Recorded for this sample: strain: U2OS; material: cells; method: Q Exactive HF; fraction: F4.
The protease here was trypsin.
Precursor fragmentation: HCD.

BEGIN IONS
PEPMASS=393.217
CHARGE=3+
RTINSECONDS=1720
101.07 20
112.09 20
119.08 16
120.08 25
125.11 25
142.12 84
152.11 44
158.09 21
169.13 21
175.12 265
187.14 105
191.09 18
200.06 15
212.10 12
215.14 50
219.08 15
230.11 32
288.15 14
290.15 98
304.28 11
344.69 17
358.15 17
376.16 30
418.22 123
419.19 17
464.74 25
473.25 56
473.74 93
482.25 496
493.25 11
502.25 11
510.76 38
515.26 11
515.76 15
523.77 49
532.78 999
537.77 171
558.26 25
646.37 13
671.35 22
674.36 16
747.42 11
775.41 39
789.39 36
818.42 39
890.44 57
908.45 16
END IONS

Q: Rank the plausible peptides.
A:
#1 LTQFLREDR [99%]

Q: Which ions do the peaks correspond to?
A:
Imm-Q	101.07
Imm-R-NH3	112.09
Imm-F	120.08
y1-NH3	158.09
y1	175.12
a2	187.14
int. TQ-H2O	212.10
b2	215.14
int. TQ	230.11
y4^2	288.15
y2	290.15
y5^2	344.69
y6^2	418.22
y3	419.19
y7-NH3^2	473.74
y7^2	482.25
y8-H2O^2	523.77
y8^2	532.78
y4-NH3	558.26
y5-NH3	671.35
y6-NH3	818.42